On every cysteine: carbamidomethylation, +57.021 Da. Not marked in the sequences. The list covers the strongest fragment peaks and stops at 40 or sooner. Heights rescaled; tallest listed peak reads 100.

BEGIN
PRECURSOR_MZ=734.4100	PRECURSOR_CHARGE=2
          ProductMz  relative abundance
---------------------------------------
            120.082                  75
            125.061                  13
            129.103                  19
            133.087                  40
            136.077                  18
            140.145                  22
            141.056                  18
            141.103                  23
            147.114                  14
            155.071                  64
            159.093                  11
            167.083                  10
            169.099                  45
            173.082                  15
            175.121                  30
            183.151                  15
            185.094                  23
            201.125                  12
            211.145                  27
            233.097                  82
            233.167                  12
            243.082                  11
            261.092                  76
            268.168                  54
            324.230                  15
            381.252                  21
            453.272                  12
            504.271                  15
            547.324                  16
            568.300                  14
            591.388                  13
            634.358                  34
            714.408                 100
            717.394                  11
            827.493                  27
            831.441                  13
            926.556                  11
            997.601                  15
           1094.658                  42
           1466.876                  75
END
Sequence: EMIPAVLPLIEDK
Confidence: 99%
Mods: none; Bonds covered: 8 of 12; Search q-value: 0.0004; Peptide ends: one end was not made by the enzyme; Stretches of unproven order: E1-M2, P8-L9, I10-D12
Peak labels: 147.114 y1+ +K | 504.271 y4+ +IED | 714.408 y6+ +PL | 827.493 y7+ +L | 926.556 y8+ +V | 997.601 y9+ +A | 1094.658 y10+ +P | 261.092 b2+ +EM | 129.103 y1-H2O+ | 243.082 b2-H2O+ | 233.097 a2+ | 268.168 int PAV | 324.230 int LPL | 381.252 int IPAV | 453.272 int PLIE | 568.300 int PLIED | 591.388 int PAVLPL

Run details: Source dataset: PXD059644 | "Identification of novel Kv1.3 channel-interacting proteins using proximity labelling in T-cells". The biological source of the sample is Homo sapiens. Sample details: strain: Jurkat clone E6-1; material: cells; medium: RPMI-1640 with 10% FBS. Proteins were digested with trypsin. Run on Q Exactive. The software merged each recognised isotope cluster into one peak at charge 1.